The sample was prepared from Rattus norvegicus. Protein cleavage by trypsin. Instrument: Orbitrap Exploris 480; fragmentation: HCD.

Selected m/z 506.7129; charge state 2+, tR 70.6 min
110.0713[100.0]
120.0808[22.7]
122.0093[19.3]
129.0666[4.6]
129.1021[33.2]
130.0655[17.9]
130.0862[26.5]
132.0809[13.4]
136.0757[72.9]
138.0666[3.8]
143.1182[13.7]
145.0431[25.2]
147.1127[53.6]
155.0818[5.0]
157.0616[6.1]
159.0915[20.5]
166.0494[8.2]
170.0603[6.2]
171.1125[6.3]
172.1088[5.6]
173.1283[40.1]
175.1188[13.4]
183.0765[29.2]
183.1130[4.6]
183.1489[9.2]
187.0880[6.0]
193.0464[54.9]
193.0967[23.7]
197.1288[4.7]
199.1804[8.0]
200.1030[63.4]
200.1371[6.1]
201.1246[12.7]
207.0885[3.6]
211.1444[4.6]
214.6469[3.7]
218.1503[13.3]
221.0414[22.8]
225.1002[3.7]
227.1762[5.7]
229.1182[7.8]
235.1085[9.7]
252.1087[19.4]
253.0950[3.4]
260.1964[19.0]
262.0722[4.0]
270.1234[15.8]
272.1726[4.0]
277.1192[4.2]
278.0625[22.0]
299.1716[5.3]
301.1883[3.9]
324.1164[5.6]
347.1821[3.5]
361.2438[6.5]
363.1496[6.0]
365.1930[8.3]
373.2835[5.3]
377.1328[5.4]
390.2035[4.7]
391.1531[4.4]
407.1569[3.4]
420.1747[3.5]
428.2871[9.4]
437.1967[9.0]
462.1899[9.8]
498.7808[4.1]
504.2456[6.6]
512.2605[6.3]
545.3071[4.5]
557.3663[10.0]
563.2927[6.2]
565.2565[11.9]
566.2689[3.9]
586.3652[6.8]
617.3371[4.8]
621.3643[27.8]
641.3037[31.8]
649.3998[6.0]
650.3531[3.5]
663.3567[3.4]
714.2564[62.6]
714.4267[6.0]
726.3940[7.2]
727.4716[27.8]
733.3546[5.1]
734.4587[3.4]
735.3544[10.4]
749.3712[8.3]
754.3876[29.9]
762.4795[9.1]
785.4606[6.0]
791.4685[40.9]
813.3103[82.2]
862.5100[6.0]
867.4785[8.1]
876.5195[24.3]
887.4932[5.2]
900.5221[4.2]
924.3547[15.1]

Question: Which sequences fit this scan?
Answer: AQVC(+45.99)QLC(+45.99)R, probability 99%

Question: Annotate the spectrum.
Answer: y1 (175.12), y2 (324.12), y3 (437.20), y4 (565.26), y5 (714.26), b2 (200.10), b3 (299.17), y3-NH3 (420.17), y7-NH3 (924.35), b2-NH3 (183.08), a2 (172.11), int QVC(+45.99) (377.13)
Further peaks fit a co-eluting peptide: C(+45.99)AGLLM(+15.99)TLK [z=2] - y1 (147.11), b2 (221.04), y2 (260.20), b3 (278.06), y3 (361.24), y5 (621.36), y7 (791.47), y8 (862.51)